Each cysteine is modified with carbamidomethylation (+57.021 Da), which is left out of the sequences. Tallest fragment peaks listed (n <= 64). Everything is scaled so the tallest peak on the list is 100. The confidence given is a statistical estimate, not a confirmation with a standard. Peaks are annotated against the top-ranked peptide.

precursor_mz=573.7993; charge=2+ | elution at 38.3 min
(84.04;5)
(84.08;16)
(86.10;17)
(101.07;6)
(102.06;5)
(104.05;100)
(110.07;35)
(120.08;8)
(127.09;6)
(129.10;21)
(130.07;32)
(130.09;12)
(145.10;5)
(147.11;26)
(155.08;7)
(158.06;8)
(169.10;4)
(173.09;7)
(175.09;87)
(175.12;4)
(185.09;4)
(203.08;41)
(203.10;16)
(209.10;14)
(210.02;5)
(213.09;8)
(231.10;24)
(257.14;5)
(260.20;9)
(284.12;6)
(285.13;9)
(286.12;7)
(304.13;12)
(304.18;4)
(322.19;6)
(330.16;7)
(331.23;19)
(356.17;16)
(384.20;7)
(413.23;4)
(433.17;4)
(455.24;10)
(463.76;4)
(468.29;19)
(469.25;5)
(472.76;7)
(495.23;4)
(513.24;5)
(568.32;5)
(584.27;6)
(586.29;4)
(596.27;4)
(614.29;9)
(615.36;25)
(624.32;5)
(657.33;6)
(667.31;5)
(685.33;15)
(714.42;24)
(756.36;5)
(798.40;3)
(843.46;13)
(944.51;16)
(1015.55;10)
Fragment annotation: 147.11 (y1 +K); 260.20 (y2 +L); 331.23 (y3 +A); 468.29 (y4 +H); 615.36 (y5 +F); 714.42 (y6 +V); 843.46 (y7 +E); 944.51 (y8 +T); 472.76 (y8^2); 1015.55 (y9 +A); 203.08 (b2 +MA); 304.13 (b3 +T); 433.17 (b4 +E); 129.10 (y1-18); 130.09 (y1-17); 413.23 (y7-18^2); 463.76 (y8-18^2); 286.12 (b3-18); 175.09 (a2); 145.10 (internal-AT-28); 155.08 (internal-AT-18); 173.09 (internal-AT); 203.10 (internal-TE-28); 209.10 (internal-HA); 213.09 (internal-TE-18); 231.10 (internal-TE); 257.14 (internal-FH-28); 285.13 (internal-FH); 322.19 (internal-HAL); 330.16 (internal-TEV); 356.17 (internal-FHA); 384.20 (internal-VFH); 455.24 (internal-VFHA); 513.24 (internal-EVFH); 84.04 (immonium E-18); 84.08 (immonium K-17); 86.10 (immonium L/I); 102.06 (immonium E); 104.05 (immonium M); 110.07 (immonium H); 120.08 (immonium F)
Call: MATEVFHALK
Posterior probability: 0.99
Alternatives: none in contention
Molecular formula: C52H83N13O14S | Calculated monoisotopic mass: 1145.5903 Da | Precursor error: -5.5 ppm | Cleavages seen: 9 of 9 | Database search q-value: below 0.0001 | Source protein: Enolase (eno, A0A0K2GFS9) | Measured neutral mass: 1145.584 Da | Residues the ladder does not order: none

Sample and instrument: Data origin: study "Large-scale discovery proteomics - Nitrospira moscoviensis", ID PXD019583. Sample source (organism): Nitrospira moscoviensis. Sample details: run type: fraction series; strain: M-1; genome: NZ_CP011801.1; material: cells; medium: NOB mineral salts medium with nitrite; setting: membrane bioreactor, steady state; extract: soluble protein fraction, high pH reversed-phase fractionated; fraction: high pH fraction 6. Digestion enzyme: trypsin. Mass spectrometer: Q Exactive.